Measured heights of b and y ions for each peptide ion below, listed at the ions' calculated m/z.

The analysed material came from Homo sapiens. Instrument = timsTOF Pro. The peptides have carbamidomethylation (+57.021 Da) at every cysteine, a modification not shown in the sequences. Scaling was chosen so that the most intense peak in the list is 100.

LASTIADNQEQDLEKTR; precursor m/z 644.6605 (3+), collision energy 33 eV
(1146.575 8) = y9
(1018.516 49) = y8
(909.945 39) = y16++
(889.474 49) = y7
(874.427 54) = y15++
(786.399 6) = b8
(780.387 29) = y13++
(761.415 51) = y6
(723.845 85) = y12++
(688.326 61) = y11++
(646.388 55) = y5
(630.813 81) = y10++
(573.791 100) = y9++
(533.304 36) = y4
(404.262 54) = y3

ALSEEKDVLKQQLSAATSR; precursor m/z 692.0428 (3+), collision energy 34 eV
(1241.674 68) = b11
(1113.615 33) = b10
(1089.601 52) = y10
(985.520 31) = b9
(961.506 44) = y9
(945.500 34) = y17++
(872.436 74) = b8
(837.463 100) = y15++
(833.448 96) = y8
(708.894 83) = y13++
(705.389 34) = y7
(685.370 58) = b12++
(621.340 72) = b11++
(601.846 99) = y11++
(592.305 95) = y6
(545.304 96) = y10++
(505.273 53) = y5
(434.236 83) = y4

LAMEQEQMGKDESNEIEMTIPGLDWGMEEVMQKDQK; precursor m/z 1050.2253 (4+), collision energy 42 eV
(1390.598 29) = b12
(1239.589 7) = y21++
(1231.548 9) = b22++
(1203.037 57) = b21++
(1183.047 65) = y20++
(1146.528 60) = b10
(1134.546 8) = y9
(1118.526 46) = y19++
(1053.006 34) = y18++
(1047.445 58) = b18++
(1018.433 14) = b9
(1005.503 64) = y8
(1002.482 62) = y17++
(981.925 80) = b17++
(961.412 30) = b8
(945.940 95) = y16++
(917.403 93) = b16++
(860.861 50) = b15++
(830.371 81) = b7
(812.361 63) = y13++
(777.392 85) = y6
(739.319 100) = b13++
(702.313 88) = b6
(646.352 70) = y5
(573.270 34) = b5

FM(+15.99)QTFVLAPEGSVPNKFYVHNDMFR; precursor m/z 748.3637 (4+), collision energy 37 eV
(1567.747 7) = y12
(1422.186 7) = y24++
(1228.557 36) = y9
(1212.096 7) = b21++
(1111.047 85) = y19++
(1081.488 50) = y8
(1054.505 57) = y18++
(1018.986 71) = y17++
(970.460 29) = y16++
(954.475 64) = b8
(918.425 29) = y7
(905.938 86) = y15++
(883.438 43) = b7
(833.912 95) = y13++
(819.357 70) = y6
(784.377 8) = y12++
(770.354 77) = b6
(735.851 75) = y11++
(682.298 60) = y5
(671.286 50) = b5
(568.255 37) = y4
(524.217 15) = b4
(453.228 43) = y3
(423.170 46) = b3
(295.111 100) = b2

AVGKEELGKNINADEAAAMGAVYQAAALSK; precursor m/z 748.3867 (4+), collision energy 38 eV
(1280.667 30) = y13
(1253.685 32) = b12
(1139.642 20) = b11
(1078.589 48) = y11
(1070.539 34) = b22++
(1026.558 11) = b10
(1021.568 11) = y10
(1021.005 4) = b21++
(985.486 30) = b20++
(956.975 44) = b19++
(950.531 51) = y9
(891.455 53) = b18++
(855.936 40) = b17++
(851.462 37) = y8
(833.909 31) = y17++
(820.418 55) = b16++
(784.899 40) = b15++
(784.420 40) = b8
(727.398 100) = b7
(720.378 45) = b14++
(688.399 12) = y7
(614.314 40) = b6
(605.318 33) = y12++
(570.325 21) = b11++
(560.340 33) = y6
(489.303 45) = y5
(485.272 24) = b5
(234.145 44) = y2

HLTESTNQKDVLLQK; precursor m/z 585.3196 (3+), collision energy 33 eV
(1085.631 80) = y9
(783.363 68) = b7
(669.320 27) = b6
(600.408 64) = y5
(577.775 100) = b10++
(568.273 20) = b5
(481.241 87) = b4
(388.255 32) = y3
(251.150 43) = b2